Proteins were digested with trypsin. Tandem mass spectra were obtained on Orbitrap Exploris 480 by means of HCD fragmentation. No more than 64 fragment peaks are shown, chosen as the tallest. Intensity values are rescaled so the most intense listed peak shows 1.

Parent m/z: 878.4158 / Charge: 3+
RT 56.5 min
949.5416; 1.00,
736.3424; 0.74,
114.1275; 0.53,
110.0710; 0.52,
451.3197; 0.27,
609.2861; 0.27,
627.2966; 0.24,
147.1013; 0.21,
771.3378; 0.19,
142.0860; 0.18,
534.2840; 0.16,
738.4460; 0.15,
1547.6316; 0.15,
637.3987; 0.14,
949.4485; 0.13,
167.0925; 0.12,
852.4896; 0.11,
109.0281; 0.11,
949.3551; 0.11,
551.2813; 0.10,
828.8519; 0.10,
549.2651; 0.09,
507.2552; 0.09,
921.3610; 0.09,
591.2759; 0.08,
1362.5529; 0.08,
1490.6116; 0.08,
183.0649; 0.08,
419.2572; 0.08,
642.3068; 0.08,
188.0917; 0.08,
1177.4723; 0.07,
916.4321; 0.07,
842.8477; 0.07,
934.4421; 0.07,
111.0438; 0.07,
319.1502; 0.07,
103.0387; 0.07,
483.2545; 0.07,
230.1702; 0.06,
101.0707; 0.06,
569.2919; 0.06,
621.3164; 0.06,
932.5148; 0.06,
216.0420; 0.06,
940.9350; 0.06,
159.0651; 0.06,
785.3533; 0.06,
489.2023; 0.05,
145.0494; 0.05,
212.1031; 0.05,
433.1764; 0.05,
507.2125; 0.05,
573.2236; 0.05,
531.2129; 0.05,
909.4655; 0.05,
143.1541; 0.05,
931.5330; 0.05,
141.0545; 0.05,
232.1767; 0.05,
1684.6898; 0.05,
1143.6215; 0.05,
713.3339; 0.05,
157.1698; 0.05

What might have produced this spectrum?
(tmtpro)-NDSDPTY(ph)GQQGHPNTWK(tmtpro)
Est. probability: 99%
Runners-up: n/a

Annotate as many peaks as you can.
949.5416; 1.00 y5,
736.3424; 0.74 b4,
114.1275; 0.53 none,
110.0710; 0.52 imm. H,
451.3197; 0.27 y1,
609.2861; 0.27 none,
627.2966; 0.24 none,
147.1013; 0.21 none,
771.3378; 0.19 none,
142.0860; 0.18 none,
534.2840; 0.16 b2,
738.4460; 0.15 y3,
1547.6316; 0.15 b11,
637.3987; 0.14 y2,
949.4485; 0.13 y13++,
167.0925; 0.12 none,
852.4896; 0.11 y4,
109.0281; 0.11 none,
949.3551; 0.11 none,
551.2813; 0.10 none,
828.8519; 0.10 none,
549.2651; 0.09 none,
507.2552; 0.09 none,
921.3610; 0.09 none,
591.2759; 0.08 none,
1362.5529; 0.08 b9,
1490.6116; 0.08 b10,
183.0649; 0.08 none,
419.2572; 0.08 b1,
642.3068; 0.08 none,
188.0917; 0.08 none,
1177.4723; 0.07 b7,
916.4321; 0.07 b6-H2O,
842.8477; 0.07 b12++,
934.4421; 0.07 b6,
111.0438; 0.07 none,
319.1502; 0.07 none,
103.0387; 0.07 none,
483.2545; 0.07 none,
230.1702; 0.06 none,
101.0707; 0.06 imm. Q,
569.2919; 0.06 none,
621.3164; 0.06 b3,
932.5148; 0.06 y5-NH3,
216.0420; 0.06 imm. Y(ph),
940.9350; 0.06 y13-NH3++,
159.0651; 0.06 none,
785.3533; 0.06 none,
489.2023; 0.05 none,
145.0494; 0.05 none,
212.1031; 0.05 int PN,
433.1764; 0.05 none,
507.2125; 0.05 none,
573.2236; 0.05 none,
531.2129; 0.05 none,
909.4655; 0.05 none,
143.1541; 0.05 none,
931.5330; 0.05 y5-H2O,
141.0545; 0.05 none,
232.1767; 0.05 none,
1684.6898; 0.05 b12,
1143.6215; 0.05 y7,
713.3339; 0.05 none,
157.1698; 0.05 none